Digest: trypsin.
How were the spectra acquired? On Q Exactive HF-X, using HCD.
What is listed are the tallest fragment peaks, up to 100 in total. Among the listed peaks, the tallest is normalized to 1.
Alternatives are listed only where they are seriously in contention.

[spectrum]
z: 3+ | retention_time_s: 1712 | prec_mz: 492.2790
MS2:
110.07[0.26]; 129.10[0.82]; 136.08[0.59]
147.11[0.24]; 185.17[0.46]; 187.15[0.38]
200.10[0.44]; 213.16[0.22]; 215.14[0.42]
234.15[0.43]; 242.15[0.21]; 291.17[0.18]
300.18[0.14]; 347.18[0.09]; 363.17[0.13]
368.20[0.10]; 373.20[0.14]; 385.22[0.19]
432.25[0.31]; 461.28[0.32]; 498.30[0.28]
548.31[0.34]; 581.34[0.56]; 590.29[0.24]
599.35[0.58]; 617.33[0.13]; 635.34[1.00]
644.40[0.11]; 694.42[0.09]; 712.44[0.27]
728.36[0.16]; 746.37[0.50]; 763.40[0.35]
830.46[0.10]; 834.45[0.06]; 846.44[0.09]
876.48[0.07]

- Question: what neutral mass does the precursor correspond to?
  First m/z − 1.00728, then × 3: 1473.815 Da.

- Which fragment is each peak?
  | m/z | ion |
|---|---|
| 147.11 | y1 +K |
| 234.15 | y2 +S |
| 461.28 | y5 +GGL |
| 548.31 | y6 +S |
| 635.34 | y7 +S |
| 763.40 | y8 +Q |
| 876.48 | y9 +I |
| 385.22 | b3 +KQQ |
| 498.30 | b4 +I |
| 599.35 | b5 +T |
| 300.18 | b5^2 |
| 712.44 | b6 +I |
| 129.10 | y1-H2O |
| 617.33 | y7-H2O |
| 746.37 | y8-NH3 |
| 373.20 | y8-H2O^2 |
| 368.20 | b3-NH3 |
| 581.34 | b5-H2O |
| 291.17 | b5-H2O^2 |
| 694.42 | b6-H2O |
| 187.15 | internal IT-CO |
| 215.14 | internal IT |
| 242.15 | internal QI |

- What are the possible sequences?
  KQQITIQSSGGLSK
Reliability: very high, 99%